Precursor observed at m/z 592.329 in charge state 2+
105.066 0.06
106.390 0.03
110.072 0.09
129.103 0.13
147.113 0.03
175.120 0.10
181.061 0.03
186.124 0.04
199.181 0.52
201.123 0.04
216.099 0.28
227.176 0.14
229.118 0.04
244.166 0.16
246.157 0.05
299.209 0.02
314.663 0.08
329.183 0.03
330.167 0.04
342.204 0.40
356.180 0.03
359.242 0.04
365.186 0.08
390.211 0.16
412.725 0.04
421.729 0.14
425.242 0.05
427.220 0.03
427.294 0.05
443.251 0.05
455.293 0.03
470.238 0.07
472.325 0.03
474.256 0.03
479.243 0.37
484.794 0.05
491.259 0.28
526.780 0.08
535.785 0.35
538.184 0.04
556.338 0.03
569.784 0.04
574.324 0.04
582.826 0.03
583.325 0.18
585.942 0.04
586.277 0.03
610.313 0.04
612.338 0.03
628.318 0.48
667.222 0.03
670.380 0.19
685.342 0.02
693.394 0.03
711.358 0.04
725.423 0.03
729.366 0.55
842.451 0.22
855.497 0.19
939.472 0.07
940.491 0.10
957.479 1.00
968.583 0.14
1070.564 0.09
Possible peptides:
#1 IIDLTHTGASR | 99%
Modified residues: none | Theoretical neutral mass: 1182.6357 Da | Explained intensity: 78% | Cleavages seen: 8 of 10 | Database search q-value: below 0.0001 | Observed mass: 1182.643 Da | Stretches of unproven order: G8-S10
What each peak is:
105.066 0.06 ?
106.390 0.03 ?
110.072 0.09 Imm-H
129.103 0.13 ?
147.113 0.03 ?
175.120 0.10 y1
181.061 0.03 ?
186.124 0.04 ?
199.181 0.52 a2
201.123 0.04 int ID-CO
216.099 0.28 int GAS
227.176 0.14 b2
229.118 0.04 int ID
244.166 0.16 ?
246.157 0.05 ?
299.209 0.02 ?
314.663 0.08 y6 2+
329.183 0.03 ?
330.167 0.04 int DLT
342.204 0.40 b3
356.180 0.03 y7-H2O 2+
359.242 0.04 ?
365.186 0.08 y7 2+
390.211 0.16 y4
412.725 0.04 y8-H2O 2+
421.729 0.14 y8 2+
425.242 0.05 ?
427.220 0.03 ?
427.294 0.05 a4
443.251 0.05 int IDLT
455.293 0.03 b4
470.238 0.07 y9-H2O 2+
472.325 0.03 ?
474.256 0.03 ?
479.243 0.37 y9 2+
484.794 0.05 ?
491.259 0.28 y5
526.780 0.08 y10-H2O 2+
535.785 0.35 y10 2+
538.184 0.04 ?
556.338 0.03 b5
569.784 0.04 ?
574.324 0.04 ?
582.826 0.03 ?
583.325 0.18 prec-H2O 2+
585.942 0.04 ?
586.277 0.03 ?
610.313 0.04 y6-H2O
612.338 0.03 ?
628.318 0.48 y6
667.222 0.03 ?
670.380 0.19 ?
685.342 0.02 ?
693.394 0.03 b6
711.358 0.04 y7-H2O
725.423 0.03 ?
729.366 0.55 y7
842.451 0.22 y8
855.497 0.19 ?
939.472 0.07 y9-H2O
940.491 0.10 ?
957.479 1.00 y9
968.583 0.14 ?
1070.564 0.09 y10

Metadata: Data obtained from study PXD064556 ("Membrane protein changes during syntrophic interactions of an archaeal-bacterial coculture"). Organisms in this study: Nitratidesulfovibrio vulgaris str. Hildenborough and Methanococcus maripaludis S2. Enzymatic digestion was performed using trypsin. Acquired on Orbitrap Exploris 480 with HCD.